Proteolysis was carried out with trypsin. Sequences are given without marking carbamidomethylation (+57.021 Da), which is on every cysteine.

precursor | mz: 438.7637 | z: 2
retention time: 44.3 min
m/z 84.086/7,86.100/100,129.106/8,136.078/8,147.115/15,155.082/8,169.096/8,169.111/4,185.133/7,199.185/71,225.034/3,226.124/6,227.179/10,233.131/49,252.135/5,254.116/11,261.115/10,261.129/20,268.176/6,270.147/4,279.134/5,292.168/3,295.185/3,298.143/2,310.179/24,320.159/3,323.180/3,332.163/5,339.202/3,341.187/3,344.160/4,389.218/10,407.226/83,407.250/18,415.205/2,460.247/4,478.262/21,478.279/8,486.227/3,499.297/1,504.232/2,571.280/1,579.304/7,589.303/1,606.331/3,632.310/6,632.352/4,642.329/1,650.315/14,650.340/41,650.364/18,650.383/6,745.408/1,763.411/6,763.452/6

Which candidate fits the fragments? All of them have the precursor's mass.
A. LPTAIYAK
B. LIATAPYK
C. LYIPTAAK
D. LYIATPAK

The answer is B, LIATAPYK. Matched b and y ion counts: 1 for A, 7 for B, 1 for C and 1 for D.

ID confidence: 0.99
Fragment annotation: 136.078 (imm Y) | 147.115 (y1) | 227.179 (b2) | 310.179 (y2) | 389.218 (y3-H2O) | 407.226 (y3) | 478.262 (y4) | 579.304 (y5) | 632.352 (y6-H2O) | 650.340 (y6) | 745.408 (y7-H2O)